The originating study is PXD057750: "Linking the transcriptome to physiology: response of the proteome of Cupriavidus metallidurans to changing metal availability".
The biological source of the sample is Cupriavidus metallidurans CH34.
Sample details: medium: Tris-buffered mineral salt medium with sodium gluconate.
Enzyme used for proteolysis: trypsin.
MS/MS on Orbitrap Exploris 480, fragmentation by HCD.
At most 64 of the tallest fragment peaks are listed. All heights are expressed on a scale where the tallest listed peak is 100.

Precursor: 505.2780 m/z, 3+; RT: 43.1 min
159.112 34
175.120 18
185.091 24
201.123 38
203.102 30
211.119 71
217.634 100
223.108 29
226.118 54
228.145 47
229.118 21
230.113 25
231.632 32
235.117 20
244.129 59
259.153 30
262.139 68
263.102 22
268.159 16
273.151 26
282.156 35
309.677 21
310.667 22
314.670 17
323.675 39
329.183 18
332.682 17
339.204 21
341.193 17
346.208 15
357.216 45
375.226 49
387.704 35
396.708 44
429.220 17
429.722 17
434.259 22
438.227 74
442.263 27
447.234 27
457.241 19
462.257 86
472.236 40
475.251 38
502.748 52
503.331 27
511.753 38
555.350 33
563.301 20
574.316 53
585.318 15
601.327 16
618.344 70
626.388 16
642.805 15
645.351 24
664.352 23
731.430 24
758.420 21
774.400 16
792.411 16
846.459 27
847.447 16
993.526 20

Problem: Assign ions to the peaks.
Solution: 201.123 y2-17, 314.670 y6-17^2, 329.183 b3, 346.208 y3, 387.704 y7^2, 442.263 b4, 457.241 y4-18, 475.251 y4, 555.350 b5, 574.316 y5, 626.388 b6, 645.351 y6, 774.400 y7

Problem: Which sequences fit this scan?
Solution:
1. KAELLANEAVEQAK (prob. 99%)

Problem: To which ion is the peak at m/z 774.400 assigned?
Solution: m/z 774.400 is due to y7, that is, the last 7 residues (EAVEQAK), charge 1+.

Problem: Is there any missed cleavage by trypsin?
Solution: The sequence shows 1: after K1.

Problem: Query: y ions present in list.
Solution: y3, y4, y5, y6 and y7.